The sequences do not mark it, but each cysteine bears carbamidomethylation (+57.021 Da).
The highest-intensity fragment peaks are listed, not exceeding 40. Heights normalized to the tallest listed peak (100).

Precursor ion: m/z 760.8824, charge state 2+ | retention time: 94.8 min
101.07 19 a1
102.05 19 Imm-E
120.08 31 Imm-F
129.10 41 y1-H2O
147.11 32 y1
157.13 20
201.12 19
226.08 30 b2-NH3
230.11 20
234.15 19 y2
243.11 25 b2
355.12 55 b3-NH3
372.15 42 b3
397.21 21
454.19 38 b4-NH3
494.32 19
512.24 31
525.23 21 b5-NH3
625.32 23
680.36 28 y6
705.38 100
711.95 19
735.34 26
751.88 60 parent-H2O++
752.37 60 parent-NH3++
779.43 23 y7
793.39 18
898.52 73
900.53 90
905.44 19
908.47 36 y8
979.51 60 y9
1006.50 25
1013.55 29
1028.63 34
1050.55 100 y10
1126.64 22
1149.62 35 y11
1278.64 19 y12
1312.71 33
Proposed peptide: QNEVAAEVADLFSK
ID confidence: 99%
Modifications: none | Theoretical neutral mass: 1519.7518 Da | Explained intensity: 55% | Cleavages seen: 9 of 13 | Observed mass: 1519.750 Da

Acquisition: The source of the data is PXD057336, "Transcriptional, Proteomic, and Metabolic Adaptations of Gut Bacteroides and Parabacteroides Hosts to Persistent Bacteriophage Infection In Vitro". Proteolytic enzyme: trypsin. Fragmentation was carried out by HCD, with Orbitrap Exploris 480 as the instrument.